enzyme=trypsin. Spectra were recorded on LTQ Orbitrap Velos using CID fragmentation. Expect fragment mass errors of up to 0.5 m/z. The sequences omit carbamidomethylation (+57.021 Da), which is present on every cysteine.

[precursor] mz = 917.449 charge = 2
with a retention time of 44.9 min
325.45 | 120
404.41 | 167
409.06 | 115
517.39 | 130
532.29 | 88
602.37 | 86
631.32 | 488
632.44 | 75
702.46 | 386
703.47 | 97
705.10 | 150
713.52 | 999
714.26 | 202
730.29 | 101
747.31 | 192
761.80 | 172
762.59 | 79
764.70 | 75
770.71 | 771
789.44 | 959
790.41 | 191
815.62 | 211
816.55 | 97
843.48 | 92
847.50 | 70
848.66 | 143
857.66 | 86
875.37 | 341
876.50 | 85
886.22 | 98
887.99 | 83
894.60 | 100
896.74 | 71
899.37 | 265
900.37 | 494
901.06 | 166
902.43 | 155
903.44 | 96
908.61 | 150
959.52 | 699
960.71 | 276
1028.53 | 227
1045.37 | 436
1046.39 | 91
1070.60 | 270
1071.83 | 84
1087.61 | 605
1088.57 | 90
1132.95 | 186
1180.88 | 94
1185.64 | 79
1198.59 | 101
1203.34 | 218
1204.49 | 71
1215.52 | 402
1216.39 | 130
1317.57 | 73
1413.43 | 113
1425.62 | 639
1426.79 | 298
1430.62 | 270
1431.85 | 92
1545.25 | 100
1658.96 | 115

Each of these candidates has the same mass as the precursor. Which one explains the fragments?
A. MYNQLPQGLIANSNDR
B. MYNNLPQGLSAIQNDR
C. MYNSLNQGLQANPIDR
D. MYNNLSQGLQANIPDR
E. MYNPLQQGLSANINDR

Option E. Compare the matched b and y ions: 14 for A, 9 for B, 7 for C, 7 for D and 21 for E.

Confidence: almost certain
Peak labels:
- y4, 517.39
- y5, 631.32
- y6, 702.46
- y7, 789.44
- y8, 902.43
- y9, 959.52
- y10, 1087.61
- y11, 1215.52
- y13, 1425.62
- y13^2, 713.52
- y14^2, 770.71
- b3, 409.06
- b6, 747.31
- b7, 875.37
- b9, 1045.37
- b11, 1203.34
- b12, 1317.57
- b13, 1430.62
- y11-NH3, 1198.59
- b5-NH3, 602.37
- b6-NH3, 730.29
- b9-NH3, 1028.53
- b11-H2O, 1185.64
- a7, 847.50
- precursor-H2O^2, 908.61
- y5 isotope, 632.44
- y6 isotope, 703.47
- y7 isotope, 790.41
- b7 isotope, 876.50
- y8 isotope, 903.44
- y9 isotope, 960.71
- b9 isotope, 1046.39
- y10 isotope, 1088.57
- b11 isotope, 1204.49
- y11 isotope, 1216.39
- y13 isotope, 1426.79